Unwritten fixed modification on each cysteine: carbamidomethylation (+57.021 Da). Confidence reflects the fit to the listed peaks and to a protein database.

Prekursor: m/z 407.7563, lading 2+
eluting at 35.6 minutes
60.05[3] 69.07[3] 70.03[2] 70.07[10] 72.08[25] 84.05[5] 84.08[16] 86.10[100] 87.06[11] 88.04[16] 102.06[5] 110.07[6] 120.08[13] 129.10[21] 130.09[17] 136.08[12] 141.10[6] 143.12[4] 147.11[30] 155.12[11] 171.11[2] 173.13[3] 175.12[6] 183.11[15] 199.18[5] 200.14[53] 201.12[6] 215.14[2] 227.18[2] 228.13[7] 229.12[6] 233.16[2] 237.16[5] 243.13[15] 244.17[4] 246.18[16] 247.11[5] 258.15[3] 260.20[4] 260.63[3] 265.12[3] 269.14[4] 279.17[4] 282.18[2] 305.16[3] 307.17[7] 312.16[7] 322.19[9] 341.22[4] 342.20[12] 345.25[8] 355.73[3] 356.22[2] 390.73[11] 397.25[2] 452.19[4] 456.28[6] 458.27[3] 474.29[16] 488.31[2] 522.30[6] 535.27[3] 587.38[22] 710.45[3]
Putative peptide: NLLEVVK - very strong, 99%
Modified residues: none
Precursor error: +2.5 ppm
Intensity explained: 66%
Bonds covered: 5 of 6
Residues the ladder does not order: N1-L2
Assigned peaks:
y1 147.11
y2 246.18
y3 345.25
y4 474.29
y5 587.38
b2 228.13
b3 341.22
y1-18 129.10
y1-17 130.09
y4-18 456.28
a1 87.06
a2 200.14
LL-28 internal 199.18
EV-28 internal 201.12
LE-28 internal 215.14
LL internal 227.18
EV internal 229.12
LE internal 243.13
LEV internal 342.20
V immonium 72.08
E-18 immonium 84.05
K-17 immonium 84.08
L/I immonium 86.10
E immonium 102.06

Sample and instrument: Digestion protease: trypsin. The data were collected using HCD fragmentation.